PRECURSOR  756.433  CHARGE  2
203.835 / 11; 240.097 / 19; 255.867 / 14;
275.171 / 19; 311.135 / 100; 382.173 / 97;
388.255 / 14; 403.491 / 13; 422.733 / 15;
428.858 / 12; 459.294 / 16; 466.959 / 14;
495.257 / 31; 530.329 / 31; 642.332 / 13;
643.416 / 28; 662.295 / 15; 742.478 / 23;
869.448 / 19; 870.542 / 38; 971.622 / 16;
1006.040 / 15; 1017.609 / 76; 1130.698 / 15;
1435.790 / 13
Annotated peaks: 275.171 y2+ +QK, 388.255 y3+ +L, 459.294 y4+ +A, 530.329 y5+ +A, 643.416 y6+ +I, 742.478 y7+ +V, 870.542 y8+ +Q, 1017.609 y9+ +F, 1130.698 y10+ +L, 240.097 b2+ +(pyro)-QQ, 311.135 b3+ +A, 382.173 b4+ +A, 495.257 b5+ +L, 642.332 b6+ +F, 869.448 b8+ +QV
Plausible peptides:
1) (pyro)-QQAALFQVIAALQK | 0.99
Molecular formula: C70H114N18O19
Monoisotopic mass: 1510.8508 Da
Share of listed intensity explained: 80%
Backbone bonds with an ion: 11 of 13
Observed mass: 1510.851 Da

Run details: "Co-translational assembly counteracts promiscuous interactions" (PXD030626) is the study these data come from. The sample is from Saccharomyces cerevisiae. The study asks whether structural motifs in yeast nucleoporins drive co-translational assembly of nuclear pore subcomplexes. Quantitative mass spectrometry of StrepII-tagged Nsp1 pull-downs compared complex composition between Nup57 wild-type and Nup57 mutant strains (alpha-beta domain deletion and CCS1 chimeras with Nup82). Sample details: material: affinity pull-down eluate. The proteins underwent trypsin digestion. Mass spectrometer: Orbitrap Fusion Lumos. The peak lists were processed by MaxQuant, which moves fragments of known charge to their 1+ m/z.